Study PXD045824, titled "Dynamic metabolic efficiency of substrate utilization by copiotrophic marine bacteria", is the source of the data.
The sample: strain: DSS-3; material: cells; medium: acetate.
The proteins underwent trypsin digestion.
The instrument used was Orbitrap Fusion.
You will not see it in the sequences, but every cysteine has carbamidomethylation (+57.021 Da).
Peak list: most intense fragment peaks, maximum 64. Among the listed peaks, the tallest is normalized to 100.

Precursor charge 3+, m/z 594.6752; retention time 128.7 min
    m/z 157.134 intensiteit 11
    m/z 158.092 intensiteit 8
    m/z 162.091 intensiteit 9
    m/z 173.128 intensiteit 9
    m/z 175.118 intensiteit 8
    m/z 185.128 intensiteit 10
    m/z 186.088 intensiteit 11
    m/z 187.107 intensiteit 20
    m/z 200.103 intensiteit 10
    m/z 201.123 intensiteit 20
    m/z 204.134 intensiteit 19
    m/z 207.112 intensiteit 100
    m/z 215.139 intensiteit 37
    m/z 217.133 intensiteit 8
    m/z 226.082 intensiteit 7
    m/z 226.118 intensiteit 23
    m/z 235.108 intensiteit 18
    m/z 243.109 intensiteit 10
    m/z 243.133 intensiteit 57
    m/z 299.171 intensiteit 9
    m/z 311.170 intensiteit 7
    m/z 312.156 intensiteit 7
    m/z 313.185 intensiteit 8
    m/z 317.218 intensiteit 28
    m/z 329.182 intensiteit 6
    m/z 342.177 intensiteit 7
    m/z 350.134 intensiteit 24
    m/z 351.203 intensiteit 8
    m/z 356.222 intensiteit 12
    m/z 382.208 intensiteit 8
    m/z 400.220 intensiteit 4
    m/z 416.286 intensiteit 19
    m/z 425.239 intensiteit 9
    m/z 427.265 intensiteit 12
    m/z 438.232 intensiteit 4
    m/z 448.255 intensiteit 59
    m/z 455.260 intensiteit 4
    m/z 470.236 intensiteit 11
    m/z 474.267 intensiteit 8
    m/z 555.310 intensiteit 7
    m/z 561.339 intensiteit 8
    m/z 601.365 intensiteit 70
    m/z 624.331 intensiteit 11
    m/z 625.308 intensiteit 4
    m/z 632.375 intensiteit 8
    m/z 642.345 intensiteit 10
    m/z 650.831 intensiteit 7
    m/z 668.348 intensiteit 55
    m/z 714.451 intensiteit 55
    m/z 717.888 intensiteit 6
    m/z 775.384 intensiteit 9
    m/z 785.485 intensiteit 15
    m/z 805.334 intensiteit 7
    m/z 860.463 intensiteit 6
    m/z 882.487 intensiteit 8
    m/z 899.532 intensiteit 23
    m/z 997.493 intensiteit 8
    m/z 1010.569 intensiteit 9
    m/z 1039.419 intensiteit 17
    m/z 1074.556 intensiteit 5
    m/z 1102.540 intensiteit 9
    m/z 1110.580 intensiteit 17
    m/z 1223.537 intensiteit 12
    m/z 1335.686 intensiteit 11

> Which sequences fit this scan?
IEIAQSLQNALGQVGIK (95%)

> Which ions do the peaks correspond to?
317.218 = y3 | 416.286 = y4 | 601.365 = y6 | 714.451 = y7 | 785.485 = y8 | 899.532 = y9 | 243.133 = b2 | 356.222 = b3 | 555.310 = b5 | 642.345 = b6 | 1010.569 = y10-NH3 | 624.331 = b6-H2O | 215.139 = a2 | 299.171 = internal NAL | 311.170 = internal QSL-H2O | 313.185 = internal IAQ | 329.182 = internal QSL | 342.177 = internal GQVG | 400.220 = internal IAQS

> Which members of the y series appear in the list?
y3, y4, y6, y7, y8 and y9.

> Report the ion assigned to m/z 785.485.
Peak m/z 785.485 -> y8: the last 8 residues (ALGQVGIK), charge 1+.